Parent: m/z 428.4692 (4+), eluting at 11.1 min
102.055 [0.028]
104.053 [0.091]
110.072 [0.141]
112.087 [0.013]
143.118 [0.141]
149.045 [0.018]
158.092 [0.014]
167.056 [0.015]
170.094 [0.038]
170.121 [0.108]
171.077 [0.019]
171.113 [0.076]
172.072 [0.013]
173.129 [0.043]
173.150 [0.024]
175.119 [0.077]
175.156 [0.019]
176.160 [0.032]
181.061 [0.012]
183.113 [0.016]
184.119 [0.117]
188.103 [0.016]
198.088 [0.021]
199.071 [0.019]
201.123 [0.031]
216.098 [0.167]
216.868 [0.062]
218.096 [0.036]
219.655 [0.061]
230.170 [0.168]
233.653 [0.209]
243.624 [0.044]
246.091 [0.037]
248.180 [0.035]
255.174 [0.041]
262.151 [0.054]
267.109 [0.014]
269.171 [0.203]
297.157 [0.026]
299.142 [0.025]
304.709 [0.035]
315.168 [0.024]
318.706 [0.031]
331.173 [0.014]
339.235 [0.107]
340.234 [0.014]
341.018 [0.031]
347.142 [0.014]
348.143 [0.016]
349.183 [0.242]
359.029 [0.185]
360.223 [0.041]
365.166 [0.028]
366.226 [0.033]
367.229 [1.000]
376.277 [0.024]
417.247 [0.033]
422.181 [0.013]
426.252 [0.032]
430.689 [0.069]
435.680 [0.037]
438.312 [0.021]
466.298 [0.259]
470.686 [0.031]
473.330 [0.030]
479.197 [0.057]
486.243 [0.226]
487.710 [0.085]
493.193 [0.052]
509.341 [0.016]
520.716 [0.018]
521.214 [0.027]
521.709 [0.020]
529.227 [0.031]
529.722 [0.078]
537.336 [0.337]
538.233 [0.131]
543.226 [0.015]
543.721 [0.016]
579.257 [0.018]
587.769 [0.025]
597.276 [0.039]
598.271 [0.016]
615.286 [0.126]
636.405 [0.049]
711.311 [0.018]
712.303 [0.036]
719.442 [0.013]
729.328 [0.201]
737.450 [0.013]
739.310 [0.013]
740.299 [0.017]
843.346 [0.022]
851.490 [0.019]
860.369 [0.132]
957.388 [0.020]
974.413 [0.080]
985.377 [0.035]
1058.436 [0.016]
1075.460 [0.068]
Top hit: [+229.1629]-HVAVTNMNEHSSR, 0.99
Modified residues: a TMT 6/10/11-plex tag on the N-terminus
Elemental formula: C67[13C]4H116N23[15N]O23S
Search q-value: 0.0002
Fragment annotation:
  175.119 y(1)
  262.151 y(2)
  349.183 y(3)
  486.243 y(4)
  243.624 y(4)(2+)
  615.286 y(5)
  729.328 y(6)
  365.166 y(6)(2+)
  860.369 y(7)
  430.689 y(7)(2+)
  974.413 y(8)
  487.710 y(8)(2+)
  1075.460 y(9)
  538.233 y(9)(2+)
  587.769 y(10)(2+)
  367.229 b(1)
  184.119 b(1)(2+)
  466.298 b(2)
  233.653 b(2)(2+)
  537.336 b(3)
  269.171 b(3)(2+)
  636.405 b(4)
  318.706 b(4)(2+)
  737.450 b(5)
  851.490 b(6)
  426.252 b(6)(2+)
  158.092 y(1)-NH3
  331.173 y(3)-H2O
  597.276 y(5)-H2O
  299.142 y(5)-H2O(2+)
  711.311 y(6)-H2O
  712.303 y(6)-NH3
  843.346 y(7)-NH3
  957.388 y(8)-NH3
  479.197 y(8)-NH3(2+)
  1058.436 y(9)-NH3
  529.227 y(9)-H2O(2+)
  529.722 y(9)-NH3(2+)
  579.257 y(10)-NH3(2+)
  719.442 b(5)-H2O
  360.223 b(5)-H2O(2+)
  417.247 b(6)-H2O(2+)
  339.235 a(1)
  509.341 a(3)
  143.118 internal-VA-CO
  171.113 internal-VA
  173.129 internal-VT-CO
  183.113 internal-VT-H2O
  188.103 internal-TN-CO
  198.088 internal-TN-H2O
  201.123 internal-VT
  216.098 internal-TN
  218.096 internal-NM-CO
  246.091 internal-NM
  267.109 internal-EH
  297.157 internal-VTN-H2O
  315.168 internal-VTN
  347.142 internal-TNM
  102.055 E immonium
  104.053 M immonium
  110.072 H immonium
  112.087 R-NH3 immonium
  230.170 whole tag

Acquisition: Organism of origin: Rattus norvegicus. Recorded for this sample: material: adenohypophysis; multiplexed conditions: negative control and GnRH (gonadorelin) treated. Digestion of the proteins employed trypsin. Setup: Q Exactive HF, HCD.